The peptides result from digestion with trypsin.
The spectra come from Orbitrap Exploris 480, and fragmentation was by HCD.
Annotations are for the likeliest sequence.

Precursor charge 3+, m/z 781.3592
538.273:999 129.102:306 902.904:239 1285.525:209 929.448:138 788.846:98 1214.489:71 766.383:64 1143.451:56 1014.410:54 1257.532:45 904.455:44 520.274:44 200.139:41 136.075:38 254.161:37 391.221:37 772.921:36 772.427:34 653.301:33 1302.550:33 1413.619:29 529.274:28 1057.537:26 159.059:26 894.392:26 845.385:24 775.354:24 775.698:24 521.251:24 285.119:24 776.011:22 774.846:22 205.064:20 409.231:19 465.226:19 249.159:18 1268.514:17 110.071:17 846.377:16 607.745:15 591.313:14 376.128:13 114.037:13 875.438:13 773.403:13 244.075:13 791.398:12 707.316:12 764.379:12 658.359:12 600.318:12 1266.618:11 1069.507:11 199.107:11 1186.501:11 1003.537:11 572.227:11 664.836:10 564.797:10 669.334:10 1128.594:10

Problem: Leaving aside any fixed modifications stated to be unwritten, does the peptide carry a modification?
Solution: No, none to report.

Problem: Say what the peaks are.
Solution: y2 +HE = 285.119; y4 +PR = 538.273; y5 +D = 653.301; y6 +I = 766.383; y7 +Y = 929.448; y7²⁺ = 465.226; y8 +K = 1057.537; y8²⁺ = 529.274; y9²⁺ +A = 564.797; y10²⁺ +A = 600.318; y11²⁺ +E = 664.836; y18²⁺ = 1069.507; b2 +CT = 205.064; b4 +GN = 376.128; b9 = 1014.410; b10 +E = 1143.451; b10²⁺ = 572.227; b11 +A = 1214.489; b11²⁺ = 607.745; b12 +A = 1285.525; b13 +K = 1413.619; b13²⁺ = 707.316; b14²⁺ +Y = 788.846; b15²⁺ +I = 845.385; b16²⁺ +D = 902.904; y4-NH3 = 521.251; y8-H2O²⁺ = 520.274; y10-H2O²⁺ = 591.313; b3-H2O = 244.075; b16-NH3²⁺ = 894.392; a11 = 1186.501; a12 = 1257.532; precursor-H2O³⁺ = 775.354; internal AK = 200.139; internal PR = 254.161; internal PRH = 391.221; imm(H) = 110.071; imm(Y) = 136.075

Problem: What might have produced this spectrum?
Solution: CTGNYGRFDEAAKYIDPRHE
Confidence in the match: 0.99

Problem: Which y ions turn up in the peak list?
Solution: y2, y4, y5, y6, y7, y8, y9, y10, y11 and y18.

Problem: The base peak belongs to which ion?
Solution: Assignment for m/z 538.273: y4, i.e. the last 4 residues (PRHE), charge 1+.

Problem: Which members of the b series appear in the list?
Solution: b2, b4, b9, b10, b11, b12, b13, b14, b15 and b16.

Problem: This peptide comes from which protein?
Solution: NIF system FeS cluster assembly NifU N-terminal domain-containing protein (Amuc_1902, B2UNK0), residues 211 to 230.